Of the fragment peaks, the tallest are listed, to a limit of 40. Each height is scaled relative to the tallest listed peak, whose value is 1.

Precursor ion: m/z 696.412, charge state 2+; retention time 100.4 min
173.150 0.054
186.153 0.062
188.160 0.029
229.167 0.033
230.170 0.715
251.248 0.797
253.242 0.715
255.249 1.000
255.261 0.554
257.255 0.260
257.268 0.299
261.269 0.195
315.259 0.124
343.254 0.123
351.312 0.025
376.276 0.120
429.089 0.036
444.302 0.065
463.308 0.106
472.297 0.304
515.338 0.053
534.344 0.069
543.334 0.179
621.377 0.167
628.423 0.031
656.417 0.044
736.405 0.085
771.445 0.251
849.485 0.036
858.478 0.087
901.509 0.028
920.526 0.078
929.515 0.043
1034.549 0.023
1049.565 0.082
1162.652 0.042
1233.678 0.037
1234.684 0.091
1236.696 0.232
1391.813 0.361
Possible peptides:
1. [TMT6plex]-LEALDSASK[TMT6plex] [99%]
Mods: a TMT 6/10/11-plex tag on the N-terminus and a TMT 6/10/11-plex tag on K9; Matched intensity: 41%; Protein match: Clathrin light chain (A0A3Q2FW24); Protein positions: 100-108; Protein's organism: Cyprinodon variegatus; Order not shown by the fragments: none
Labelled peaks:
173.150 0.054 = ?
186.153 0.062 = ?
188.160 0.029 = ?
229.167 0.033 = ?
230.170 0.715 = whole tag
251.248 0.797 = ?
253.242 0.715 = ?
255.249 1.000 = ?
255.261 0.554 = ?
257.255 0.260 = ?
257.268 0.299 = ?
261.269 0.195 = ?
315.259 0.124 = a1
343.254 0.123 = b1
351.312 0.025 = ?
376.276 0.120 = y1
429.089 0.036 = ?
444.302 0.065 = a2
463.308 0.106 = y2
472.297 0.304 = b2
515.338 0.053 = a3
534.344 0.069 = y3
543.334 0.179 = b3
621.377 0.167 = y4
628.423 0.031 = a4
656.417 0.044 = b4
736.405 0.085 = y5
771.445 0.251 = b5
849.485 0.036 = y6
858.478 0.087 = b6
901.509 0.028 = ?
920.526 0.078 = y7
929.515 0.043 = b7
1034.549 0.023 = ?
1049.565 0.082 = y8
1162.652 0.042 = ?
1233.678 0.037 = ?
1234.684 0.091 = ?
1236.696 0.232 = ?
1391.813 0.361 = p

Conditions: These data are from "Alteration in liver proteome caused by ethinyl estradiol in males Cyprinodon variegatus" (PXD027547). Taxonomy: Cyprinodon variegatus. Recorded for this sample: run type: fraction series; material: liver; sex: male; TMT mix: 5 ethinyl estradiol 100 ng/L pools and 5 solvent control (DMSO) pools; time: 7 days exposure. The sample was digested using trypsin. These spectra were measured on LTQ Orbitrap Elite.